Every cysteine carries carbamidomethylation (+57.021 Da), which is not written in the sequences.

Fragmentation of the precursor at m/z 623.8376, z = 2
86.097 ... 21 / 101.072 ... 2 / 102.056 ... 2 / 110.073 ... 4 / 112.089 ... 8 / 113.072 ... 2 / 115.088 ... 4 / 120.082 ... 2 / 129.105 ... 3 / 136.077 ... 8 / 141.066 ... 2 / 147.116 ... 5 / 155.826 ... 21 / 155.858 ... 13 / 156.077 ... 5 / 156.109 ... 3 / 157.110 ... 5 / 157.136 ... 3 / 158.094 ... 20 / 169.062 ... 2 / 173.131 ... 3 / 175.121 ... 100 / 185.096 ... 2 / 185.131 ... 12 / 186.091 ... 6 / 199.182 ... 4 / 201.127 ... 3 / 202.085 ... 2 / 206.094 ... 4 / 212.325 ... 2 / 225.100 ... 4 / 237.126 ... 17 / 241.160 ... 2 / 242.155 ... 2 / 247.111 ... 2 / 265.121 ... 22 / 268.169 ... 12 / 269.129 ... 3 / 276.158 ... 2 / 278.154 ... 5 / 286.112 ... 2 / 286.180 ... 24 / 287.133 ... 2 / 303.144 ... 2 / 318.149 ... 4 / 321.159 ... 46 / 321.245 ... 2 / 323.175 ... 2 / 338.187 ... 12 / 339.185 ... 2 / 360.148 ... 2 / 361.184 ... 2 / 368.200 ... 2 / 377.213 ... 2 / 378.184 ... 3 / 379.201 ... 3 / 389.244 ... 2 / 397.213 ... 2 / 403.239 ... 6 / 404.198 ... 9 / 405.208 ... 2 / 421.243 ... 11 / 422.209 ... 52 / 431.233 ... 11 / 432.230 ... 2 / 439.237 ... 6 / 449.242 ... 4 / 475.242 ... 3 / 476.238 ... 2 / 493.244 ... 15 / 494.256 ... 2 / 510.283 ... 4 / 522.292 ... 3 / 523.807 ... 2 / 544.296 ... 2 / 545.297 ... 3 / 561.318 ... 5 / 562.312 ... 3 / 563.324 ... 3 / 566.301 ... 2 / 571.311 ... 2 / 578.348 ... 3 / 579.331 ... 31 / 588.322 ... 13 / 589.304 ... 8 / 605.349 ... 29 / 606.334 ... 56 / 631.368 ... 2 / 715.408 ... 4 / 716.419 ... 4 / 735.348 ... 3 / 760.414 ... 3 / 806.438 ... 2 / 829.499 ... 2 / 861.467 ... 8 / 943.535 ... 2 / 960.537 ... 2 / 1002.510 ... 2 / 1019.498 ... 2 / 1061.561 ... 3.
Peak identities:
147.116  y1
276.158  y2
389.244  y3
631.368  y5
760.414  y6
861.467  y7
431.233  y7²⁺
960.537  y8
1061.561  y9
588.322  y10²⁺
186.091  b2
287.133  b3
129.105  y1-H2O
522.292  y9-H2O²⁺
169.062  b2-NH3
269.129  b3-H2O
368.200  b4-H2O
158.094  a2
86.097  immonium L/I
102.056  immonium E
Ranked matches:
1) ANTVTEEILEK, 90%
Formula: C53H91N13O21
Theoretical neutral mass: 1245.6452 Da
Matched intensity: 15%
Backbone bonds with an ion: 9 of 10
Observed mass: 1245.661 Da
Residues the ladder does not order: E7-I8

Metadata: Species of origin: Homo sapiens. Conditions of this sample: strain: HK-2; material: cells. Digestion of the proteins employed trypsin. These are HCD spectra acquired on Q Exactive.